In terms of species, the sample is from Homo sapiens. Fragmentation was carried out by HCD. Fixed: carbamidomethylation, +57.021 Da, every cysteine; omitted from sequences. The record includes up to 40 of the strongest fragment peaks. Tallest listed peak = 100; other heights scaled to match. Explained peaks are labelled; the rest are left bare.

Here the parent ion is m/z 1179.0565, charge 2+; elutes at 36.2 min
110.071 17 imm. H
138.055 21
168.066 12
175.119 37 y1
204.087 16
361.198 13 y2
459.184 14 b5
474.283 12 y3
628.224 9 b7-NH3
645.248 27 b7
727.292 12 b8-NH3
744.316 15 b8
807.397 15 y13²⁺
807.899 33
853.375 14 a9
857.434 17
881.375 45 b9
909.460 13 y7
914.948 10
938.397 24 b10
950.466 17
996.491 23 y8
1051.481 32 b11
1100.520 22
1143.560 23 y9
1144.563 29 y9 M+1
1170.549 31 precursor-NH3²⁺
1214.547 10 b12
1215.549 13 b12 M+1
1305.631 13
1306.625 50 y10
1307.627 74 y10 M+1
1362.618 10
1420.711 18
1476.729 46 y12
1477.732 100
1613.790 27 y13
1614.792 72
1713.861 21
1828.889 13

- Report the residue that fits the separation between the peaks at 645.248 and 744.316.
  Observed difference: 99.068. Matching residue: valine (V). Residue mass: 99.068.

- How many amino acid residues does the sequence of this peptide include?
  Residues: 21.

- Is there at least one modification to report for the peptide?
  No, nothing to report.

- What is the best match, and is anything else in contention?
  #1 SAGNEADVHGIYFSGNTYLWR: very high

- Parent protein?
  Ceruloplasmin (CP, P00450), residues 648 to 668.